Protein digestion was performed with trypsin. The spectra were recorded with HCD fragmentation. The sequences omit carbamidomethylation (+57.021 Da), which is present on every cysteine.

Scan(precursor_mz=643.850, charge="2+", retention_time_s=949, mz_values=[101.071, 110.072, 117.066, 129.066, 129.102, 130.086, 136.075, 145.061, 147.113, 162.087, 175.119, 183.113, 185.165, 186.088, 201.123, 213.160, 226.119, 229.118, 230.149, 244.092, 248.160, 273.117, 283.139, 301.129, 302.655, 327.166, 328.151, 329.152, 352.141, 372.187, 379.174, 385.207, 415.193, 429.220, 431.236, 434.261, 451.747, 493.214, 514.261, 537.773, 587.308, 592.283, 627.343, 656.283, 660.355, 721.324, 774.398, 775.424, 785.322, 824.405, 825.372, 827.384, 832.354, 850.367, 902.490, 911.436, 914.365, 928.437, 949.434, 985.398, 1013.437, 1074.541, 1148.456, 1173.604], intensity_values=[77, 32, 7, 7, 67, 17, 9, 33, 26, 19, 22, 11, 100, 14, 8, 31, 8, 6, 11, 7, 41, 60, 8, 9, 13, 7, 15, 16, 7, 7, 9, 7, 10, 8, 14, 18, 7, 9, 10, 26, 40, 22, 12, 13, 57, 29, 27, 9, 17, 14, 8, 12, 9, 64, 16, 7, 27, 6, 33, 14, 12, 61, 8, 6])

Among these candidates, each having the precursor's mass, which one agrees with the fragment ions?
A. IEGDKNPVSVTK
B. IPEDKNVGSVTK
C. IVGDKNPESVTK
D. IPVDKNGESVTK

IVGDKNPESVTK, candidate C.

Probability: 99%
Fragment matches: 185.165 is a2, 129.102 is y1-H2O, 1074.541 is y10, 660.355 is y6, 248.160 is y2, 587.308 is y11²⁺, 213.160 is b2, 774.398 is y7, 147.113 is y1, 537.773 is y10²⁺, 434.261 is y4, 130.086 is y1-NH3, 902.490 is y8, 627.343 is b6, 230.149 is y2-H2O, 415.193 is internal-GDKN, 451.747 is y8²⁺, 385.207 is b4, 1173.604 is y11